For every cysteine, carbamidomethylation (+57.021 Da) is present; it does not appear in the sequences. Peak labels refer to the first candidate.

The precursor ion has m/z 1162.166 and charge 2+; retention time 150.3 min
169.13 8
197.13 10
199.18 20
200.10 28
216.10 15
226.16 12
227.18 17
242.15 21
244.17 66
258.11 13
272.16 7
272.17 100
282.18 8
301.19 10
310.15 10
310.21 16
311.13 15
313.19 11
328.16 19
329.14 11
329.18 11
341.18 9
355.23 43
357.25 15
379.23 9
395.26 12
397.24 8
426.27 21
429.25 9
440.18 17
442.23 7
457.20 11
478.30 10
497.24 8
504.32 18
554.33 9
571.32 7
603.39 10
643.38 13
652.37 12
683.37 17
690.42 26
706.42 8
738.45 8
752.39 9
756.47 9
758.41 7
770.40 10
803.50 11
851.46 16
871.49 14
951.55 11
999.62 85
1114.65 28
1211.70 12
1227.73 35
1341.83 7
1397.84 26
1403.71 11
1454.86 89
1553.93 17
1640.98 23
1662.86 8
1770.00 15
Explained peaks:
mz,ion
244.17,y2+ +PK
357.25,y3+ +L
504.32,y4+ +F
603.39,y5+ +V
690.42,y6+ +S
803.50,y7+ +L
999.62,y9+ +PV
1114.65,y10+ +D
1227.73,y11+ +L
1397.84,y13+ +GI
1454.86,y14+ +G
1553.93,y15+ +V
1770.00,y17+ +ES
227.18,b2+ +LL
355.23,b3+ +Q
426.27,b4+ +A
554.33,b5+ +Q
683.37,b6+ +E
770.40,b7+ +S
226.16,y2-H2O+
752.39,b7-H2O+
851.46,b8-H2O+
199.18,a2+
169.13,internal-PV-CO
197.13,internal-PV
200.10,internal-QA
242.15,internal-LQ
258.11,internal-QE
310.21,internal-PVL
311.13,internal-AQE-H2O
313.19,internal-LQA
328.16,internal-QAQ
329.14,internal-AQE
397.24,internal-PVLS
457.20,internal-QAQE
643.38,internal-PVLSVF
Top hit: LLQAQESVGGILDPVLSVFLPK
Assignment confidence: 0.99
Backbone bonds with an ion: 17 of 21
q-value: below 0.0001
Order not shown by the fragments: G10-I11, P14-V15, P21-K22

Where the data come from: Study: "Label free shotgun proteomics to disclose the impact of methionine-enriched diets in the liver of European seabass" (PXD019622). The sample derives from Dicentrarchus labrax. Sample details: material: liver; time: 85 days of feeding. Proteolysis: trypsin. Acquisition instrument: Q Exactive.